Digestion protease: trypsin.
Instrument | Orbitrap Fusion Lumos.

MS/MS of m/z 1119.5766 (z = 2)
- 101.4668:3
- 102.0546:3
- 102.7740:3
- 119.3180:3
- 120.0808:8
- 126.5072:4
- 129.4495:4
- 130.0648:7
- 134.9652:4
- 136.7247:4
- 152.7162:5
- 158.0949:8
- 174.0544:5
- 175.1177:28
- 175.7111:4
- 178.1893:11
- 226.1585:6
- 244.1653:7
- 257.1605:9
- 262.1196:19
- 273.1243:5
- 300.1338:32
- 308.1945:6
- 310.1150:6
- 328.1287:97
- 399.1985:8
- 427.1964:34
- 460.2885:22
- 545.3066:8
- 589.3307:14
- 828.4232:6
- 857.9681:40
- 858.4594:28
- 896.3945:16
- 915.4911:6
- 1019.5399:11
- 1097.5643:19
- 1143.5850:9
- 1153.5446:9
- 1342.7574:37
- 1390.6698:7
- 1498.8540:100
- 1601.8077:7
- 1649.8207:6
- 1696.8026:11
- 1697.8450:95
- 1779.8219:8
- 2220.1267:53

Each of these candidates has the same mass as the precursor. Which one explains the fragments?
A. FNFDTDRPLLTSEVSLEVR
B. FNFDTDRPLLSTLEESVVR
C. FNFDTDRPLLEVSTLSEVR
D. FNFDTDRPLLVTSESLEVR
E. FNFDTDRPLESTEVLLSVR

B, namely FNFDTDRPLLSTLEESVVR.

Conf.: near certain
Assignments:
immonium E	102.05
immonium F	120.08
y1-NH3	158.09
y1	175.12
y2-NH3	257.16
b2	262.12
y4	460.29
y5	589.33
y15^2	857.97
b7	896.39
y16^2	915.49
y9	1019.54
y12	1342.76
b12-NH3	1390.67
y13	1498.85
b14	1649.82